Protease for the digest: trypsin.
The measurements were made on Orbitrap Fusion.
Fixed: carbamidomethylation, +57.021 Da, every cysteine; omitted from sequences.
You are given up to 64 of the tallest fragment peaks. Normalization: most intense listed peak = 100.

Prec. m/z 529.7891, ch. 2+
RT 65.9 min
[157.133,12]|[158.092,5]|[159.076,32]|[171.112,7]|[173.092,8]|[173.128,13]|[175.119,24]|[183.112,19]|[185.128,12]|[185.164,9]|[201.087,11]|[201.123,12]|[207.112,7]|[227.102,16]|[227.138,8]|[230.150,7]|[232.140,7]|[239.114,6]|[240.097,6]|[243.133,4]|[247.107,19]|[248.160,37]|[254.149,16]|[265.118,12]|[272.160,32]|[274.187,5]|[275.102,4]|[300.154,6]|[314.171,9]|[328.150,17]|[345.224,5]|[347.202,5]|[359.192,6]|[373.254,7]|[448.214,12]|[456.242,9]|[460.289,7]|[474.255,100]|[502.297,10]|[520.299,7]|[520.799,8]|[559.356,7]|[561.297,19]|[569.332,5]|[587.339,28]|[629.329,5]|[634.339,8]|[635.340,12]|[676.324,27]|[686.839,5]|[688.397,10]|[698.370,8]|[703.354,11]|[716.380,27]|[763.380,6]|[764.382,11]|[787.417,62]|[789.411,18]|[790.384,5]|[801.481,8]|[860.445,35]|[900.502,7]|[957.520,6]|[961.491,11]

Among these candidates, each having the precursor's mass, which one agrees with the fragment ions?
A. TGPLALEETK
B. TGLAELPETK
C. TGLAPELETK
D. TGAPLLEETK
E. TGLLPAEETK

B: TGLAELPETK. Matching b and y ions: 4 for A, 9 for B, 7 for C, 4 for D and 6 for E.

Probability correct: 0.99
Annotated peaks: internal LA-CO 157.133, b2+ 159.076, internal GL 171.112, internal AE-CO 173.092, internal LA 185.128, internal AE 201.087, internal PE 227.102, y2-H2O+ 230.150, internal EL 243.133, y2+ 248.160, b3-H2O+ 254.149, b3+ 272.160, internal LAE 314.171, internal PET 328.150, y3-H2O+ 359.192, y4-H2O+ 456.242, y4+ 474.255, y5-H2O+ 569.332, y5+ 587.339, y6-H2O+ 698.370, y6+ 716.380, y7+ 787.417, y8+ 900.502, y9+ 957.520